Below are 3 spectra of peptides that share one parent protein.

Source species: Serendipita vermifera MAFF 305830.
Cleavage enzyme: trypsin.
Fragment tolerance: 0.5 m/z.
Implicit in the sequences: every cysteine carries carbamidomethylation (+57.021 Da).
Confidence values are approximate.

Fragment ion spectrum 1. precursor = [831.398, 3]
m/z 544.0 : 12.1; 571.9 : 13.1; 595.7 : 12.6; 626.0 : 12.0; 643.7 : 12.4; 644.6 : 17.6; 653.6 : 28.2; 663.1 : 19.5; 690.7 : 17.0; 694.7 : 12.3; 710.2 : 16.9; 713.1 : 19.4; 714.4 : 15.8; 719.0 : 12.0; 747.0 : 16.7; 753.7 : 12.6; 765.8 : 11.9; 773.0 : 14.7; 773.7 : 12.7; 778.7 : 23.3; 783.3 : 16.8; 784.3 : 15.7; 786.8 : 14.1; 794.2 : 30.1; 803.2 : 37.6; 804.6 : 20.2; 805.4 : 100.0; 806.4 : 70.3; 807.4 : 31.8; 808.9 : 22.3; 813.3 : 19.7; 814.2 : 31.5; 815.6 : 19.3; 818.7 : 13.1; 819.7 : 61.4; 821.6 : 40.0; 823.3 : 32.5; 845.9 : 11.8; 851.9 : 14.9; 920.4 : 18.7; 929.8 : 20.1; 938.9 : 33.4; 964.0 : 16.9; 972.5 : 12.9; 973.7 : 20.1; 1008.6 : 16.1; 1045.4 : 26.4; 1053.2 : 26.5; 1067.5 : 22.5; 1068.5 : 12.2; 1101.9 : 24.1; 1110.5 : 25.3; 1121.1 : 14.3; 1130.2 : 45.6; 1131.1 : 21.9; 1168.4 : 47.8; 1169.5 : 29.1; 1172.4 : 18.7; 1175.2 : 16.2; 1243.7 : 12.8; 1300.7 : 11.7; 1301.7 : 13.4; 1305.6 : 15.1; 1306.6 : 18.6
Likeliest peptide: SGKDANTVLTSIHTFDPAAGCDSK
Assignment confidence: 0.99
Fragment annotation:
m/z 544.0 : 12.1 ?; 571.9 : 13.1 ?; 595.7 : 12.6 ?; 626.0 : 12.0 ?; 643.7 : 12.4 ?; 644.6 : 17.6 ?; 653.6 : 28.2 y12 2+; 663.1 : 19.5 b13 2+; 690.7 : 17.0 ?; 694.7 : 12.3 ?; 710.2 : 16.9 y13 2+; 713.1 : 19.4 ?; 714.4 : 15.8 ?; 719.0 : 12.0 ?; 747.0 : 16.7 ?; 753.7 : 12.6 ?; 765.8 : 11.9 ?; 773.0 : 14.7 ?; 773.7 : 12.7 ?; 778.7 : 23.3 ?; 783.3 : 16.8 ?; 784.3 : 15.7 ?; 786.8 : 14.1 ?; 794.2 : 30.1 ?; 803.2 : 37.6 ?; 804.6 : 20.2 ?; 805.4 : 100.0 y8; 806.4 : 70.3 ?; 807.4 : 31.8 ?; 808.9 : 22.3 ?; 813.3 : 19.7 ?; 814.2 : 31.5 ?; 815.6 : 19.3 ?; 818.7 : 13.1 ?; 819.7 : 61.4 ?; 821.6 : 40.0 ?; 823.3 : 32.5 ?; 845.9 : 11.8 ?; 851.9 : 14.9 ?; 920.4 : 18.7 y9; 929.8 : 20.1 ?; 938.9 : 33.4 ?; 964.0 : 16.9 b19 2+; 972.5 : 12.9 ?; 973.7 : 20.1 ?; 1008.6 : 16.1 ?; 1045.4 : 26.4 ?; 1053.2 : 26.5 y20 2+; 1067.5 : 22.5 y10; 1068.5 : 12.2 y10 isotope; 1101.9 : 24.1 ?; 1110.5 : 25.3 y21 2+; 1121.1 : 14.3 ?; 1130.2 : 45.6 b22 2+; 1131.1 : 21.9 ?; 1168.4 : 47.8 y11; 1169.5 : 29.1 y11 isotope; 1172.4 : 18.7 ?; 1175.2 : 16.2 ?; 1243.7 : 12.8 ?; 1300.7 : 11.7 ?; 1301.7 : 13.4 ?; 1305.6 : 15.1 y12; 1306.6 : 18.6 ?

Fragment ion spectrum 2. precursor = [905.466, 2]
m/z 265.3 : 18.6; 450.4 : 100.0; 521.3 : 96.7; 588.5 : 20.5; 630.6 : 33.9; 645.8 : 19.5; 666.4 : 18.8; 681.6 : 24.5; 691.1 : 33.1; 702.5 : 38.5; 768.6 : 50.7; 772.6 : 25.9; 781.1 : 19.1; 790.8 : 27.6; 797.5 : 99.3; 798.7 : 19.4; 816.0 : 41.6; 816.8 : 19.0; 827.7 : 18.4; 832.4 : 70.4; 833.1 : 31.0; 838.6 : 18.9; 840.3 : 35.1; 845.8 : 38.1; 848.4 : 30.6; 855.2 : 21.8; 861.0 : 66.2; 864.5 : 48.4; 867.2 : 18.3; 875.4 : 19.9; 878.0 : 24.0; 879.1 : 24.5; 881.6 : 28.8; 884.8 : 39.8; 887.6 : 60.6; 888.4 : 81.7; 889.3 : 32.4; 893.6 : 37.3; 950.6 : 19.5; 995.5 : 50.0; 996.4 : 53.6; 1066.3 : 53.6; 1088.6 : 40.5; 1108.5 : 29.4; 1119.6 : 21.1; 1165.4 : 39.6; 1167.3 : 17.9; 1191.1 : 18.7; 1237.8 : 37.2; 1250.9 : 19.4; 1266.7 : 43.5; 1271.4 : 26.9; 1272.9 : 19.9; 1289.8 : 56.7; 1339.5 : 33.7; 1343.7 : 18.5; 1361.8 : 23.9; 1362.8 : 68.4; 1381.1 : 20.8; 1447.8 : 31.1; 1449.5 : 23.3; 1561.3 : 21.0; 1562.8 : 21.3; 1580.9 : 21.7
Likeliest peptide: DTTLLTGINNFVASMGR
Assignment confidence: 0.99
Fragment annotation:
m/z 265.3 : 18.6 ?; 450.4 : 100.0 y4; 521.3 : 96.7 y5; 588.5 : 20.5 ?; 630.6 : 33.9 ?; 645.8 : 19.5 ?; 666.4 : 18.8 ?; 681.6 : 24.5 y13-H2O 2+; 691.1 : 33.1 ?; 702.5 : 38.5 b7; 768.6 : 50.7 ?; 772.6 : 25.9 ?; 781.1 : 19.1 ?; 790.8 : 27.6 ?; 797.5 : 99.3 y15 2+ or b8-H2O; 798.7 : 19.4 ?; 816.0 : 41.6 ?; 816.8 : 19.0 ?; 827.7 : 18.4 ?; 832.4 : 70.4 ?; 833.1 : 31.0 ?; 838.6 : 18.9 ?; 840.3 : 35.1 ?; 845.8 : 38.1 ?; 848.4 : 30.6 y16 2+; 855.2 : 21.8 ?; 861.0 : 66.2 ?; 864.5 : 48.4 ?; 867.2 : 18.3 ?; 875.4 : 19.9 ?; 878.0 : 24.0 ?; 879.1 : 24.5 ?; 881.6 : 28.8 y8; 884.8 : 39.8 ?; 887.6 : 60.6 ?; 888.4 : 81.7 ?; 889.3 : 32.4 ?; 893.6 : 37.3 ?; 950.6 : 19.5 ?; 995.5 : 50.0 y9; 996.4 : 53.6 ?; 1066.3 : 53.6 ?; 1088.6 : 40.5 ?; 1108.5 : 29.4 y10; 1119.6 : 21.1 ?; 1165.4 : 39.6 y11; 1167.3 : 17.9 ?; 1191.1 : 18.7 ?; 1237.8 : 37.2 ?; 1250.9 : 19.4 ?; 1266.7 : 43.5 y12; 1271.4 : 26.9 ?; 1272.9 : 19.9 ?; 1289.8 : 56.7 b12; 1339.5 : 33.7 ?; 1343.7 : 18.5 b13-NH3; 1361.8 : 23.9 y13-H2O; 1362.8 : 68.4 ?; 1381.1 : 20.8 ?; 1447.8 : 31.1 b14; 1449.5 : 23.3 ?; 1561.3 : 21.0 ?; 1562.8 : 21.3 ?; 1580.9 : 21.7 ?

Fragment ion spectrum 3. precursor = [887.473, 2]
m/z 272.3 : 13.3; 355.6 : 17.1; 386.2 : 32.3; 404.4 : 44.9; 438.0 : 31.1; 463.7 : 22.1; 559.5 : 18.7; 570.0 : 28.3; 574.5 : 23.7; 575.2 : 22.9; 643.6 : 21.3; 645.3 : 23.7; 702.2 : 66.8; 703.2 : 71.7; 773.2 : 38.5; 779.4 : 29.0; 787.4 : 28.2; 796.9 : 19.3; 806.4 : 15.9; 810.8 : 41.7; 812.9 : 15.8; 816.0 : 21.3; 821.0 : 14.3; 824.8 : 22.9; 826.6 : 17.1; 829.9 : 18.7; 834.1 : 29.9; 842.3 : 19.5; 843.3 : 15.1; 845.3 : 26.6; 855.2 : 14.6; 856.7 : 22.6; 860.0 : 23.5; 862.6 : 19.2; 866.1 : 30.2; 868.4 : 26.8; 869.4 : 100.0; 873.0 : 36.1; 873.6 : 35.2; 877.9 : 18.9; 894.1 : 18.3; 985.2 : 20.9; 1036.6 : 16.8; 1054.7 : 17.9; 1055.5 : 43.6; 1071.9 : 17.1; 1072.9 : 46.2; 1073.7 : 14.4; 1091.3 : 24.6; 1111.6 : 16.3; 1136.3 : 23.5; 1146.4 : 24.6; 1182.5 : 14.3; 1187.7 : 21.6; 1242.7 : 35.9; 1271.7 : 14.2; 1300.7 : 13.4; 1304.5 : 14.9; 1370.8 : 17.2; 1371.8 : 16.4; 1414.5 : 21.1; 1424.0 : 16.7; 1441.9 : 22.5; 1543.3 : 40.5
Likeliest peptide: SIWSINSAAAAGAAVATGR
Assignment confidence: 0.99
Fragment annotation:
m/z 272.3 : 13.3 ?; 355.6 : 17.1 ?; 386.2 : 32.3 ?; 404.4 : 44.9 y4; 438.0 : 31.1 ?; 463.7 : 22.1 ?; 559.5 : 18.7 a5; 570.0 : 28.3 ?; 574.5 : 23.7 y6; 575.2 : 22.9 ?; 643.6 : 21.3 ?; 645.3 : 23.7 y7; 702.2 : 66.8 ?; 703.2 : 71.7 ?; 773.2 : 38.5 y9; 779.4 : 29.0 ?; 787.4 : 28.2 ?; 796.9 : 19.3 ?; 806.4 : 15.9 ?; 810.8 : 41.7 ?; 812.9 : 15.8 ?; 816.0 : 21.3 ?; 821.0 : 14.3 ?; 824.8 : 22.9 ?; 826.6 : 17.1 y10-H2O; 829.9 : 18.7 ?; 834.1 : 29.9 ?; 842.3 : 19.5 b8-NH3; 843.3 : 15.1 ?; 845.3 : 26.6 ?; 855.2 : 14.6 ?; 856.7 : 22.6 ?; 860.0 : 23.5 ?; 862.6 : 19.2 ?; 866.1 : 30.2 ?; 868.4 : 26.8 ?; 869.4 : 100.0 ?; 873.0 : 36.1 ?; 873.6 : 35.2 ?; 877.9 : 18.9 ?; 894.1 : 18.3 ?; 985.2 : 20.9 ?; 1036.6 : 16.8 ?; 1054.7 : 17.9 b11-H2O; 1055.5 : 43.6 ?; 1071.9 : 17.1 ?; 1072.9 : 46.2 b11; 1073.7 : 14.4 ?; 1091.3 : 24.6 ?; 1111.6 : 16.3 b12-H2O; 1136.3 : 23.5 ?; 1146.4 : 24.6 ?; 1182.5 : 14.3 ?; 1187.7 : 21.6 y14; 1242.7 : 35.9 ?; 1271.7 : 14.2 b14; 1300.7 : 13.4 y15; 1304.5 : 14.9 ?; 1370.8 : 17.2 b15; 1371.8 : 16.4 b15 isotope; 1414.5 : 21.1 ?; 1424.0 : 16.7 b16-H2O; 1441.9 : 22.5 b16; 1543.3 : 40.5 ?

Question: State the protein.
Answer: Glucoamylase (M408DRAFT_328496, A0A0C2WVD7).

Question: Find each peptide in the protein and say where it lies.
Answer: DTTLLTGINNFVASMGR (153-169), SGKDANTVLTSIHTFDPAAGCDSK (332-355), SIWSINSAAAAGAAVATGR (377-395).

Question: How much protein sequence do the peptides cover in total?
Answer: Together they cover 60 out of 656 residues (9%).